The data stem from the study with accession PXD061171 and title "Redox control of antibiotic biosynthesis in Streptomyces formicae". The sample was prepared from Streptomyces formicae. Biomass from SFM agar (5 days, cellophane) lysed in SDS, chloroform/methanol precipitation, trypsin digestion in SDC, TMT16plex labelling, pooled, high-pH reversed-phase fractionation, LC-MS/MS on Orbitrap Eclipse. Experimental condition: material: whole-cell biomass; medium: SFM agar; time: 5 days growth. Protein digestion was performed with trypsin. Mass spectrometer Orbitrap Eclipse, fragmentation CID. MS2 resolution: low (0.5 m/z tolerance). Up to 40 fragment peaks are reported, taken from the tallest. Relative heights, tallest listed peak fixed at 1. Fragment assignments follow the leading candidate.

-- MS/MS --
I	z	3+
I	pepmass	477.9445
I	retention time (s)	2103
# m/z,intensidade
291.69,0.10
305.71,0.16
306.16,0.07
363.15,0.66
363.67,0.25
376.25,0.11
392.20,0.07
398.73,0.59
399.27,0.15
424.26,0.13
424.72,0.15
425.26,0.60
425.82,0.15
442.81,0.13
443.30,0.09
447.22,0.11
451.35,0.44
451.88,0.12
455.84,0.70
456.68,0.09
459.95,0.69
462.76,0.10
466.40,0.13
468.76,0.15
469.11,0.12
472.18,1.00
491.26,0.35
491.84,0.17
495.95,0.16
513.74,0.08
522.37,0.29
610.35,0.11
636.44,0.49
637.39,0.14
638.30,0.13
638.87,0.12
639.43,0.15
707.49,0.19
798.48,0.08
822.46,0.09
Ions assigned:
b3++	305.71
b4++	363.15
b1+	376.25
b5++	398.73
y1+	451.35
b6++	455.84
p-H2O+++	472.18
b7++	491.26
y2+	522.37
b3+	610.35
y3+	636.44
y3+ isotope	637.39
y4+	707.49
y5+	822.46
Likeliest peptide: [TMTpro]-APHDANAK[TMTpro]
ID confidence: 99%
Calculated monoisotopic mass: 1430.8127 Da
Bonds covered: 6 of 7
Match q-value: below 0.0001
From protein: Ferric iron ABC transporter, iron-binding protein (KY5_2996c, A0A291Q9A5)
Protein's organism: Streptomyces formicae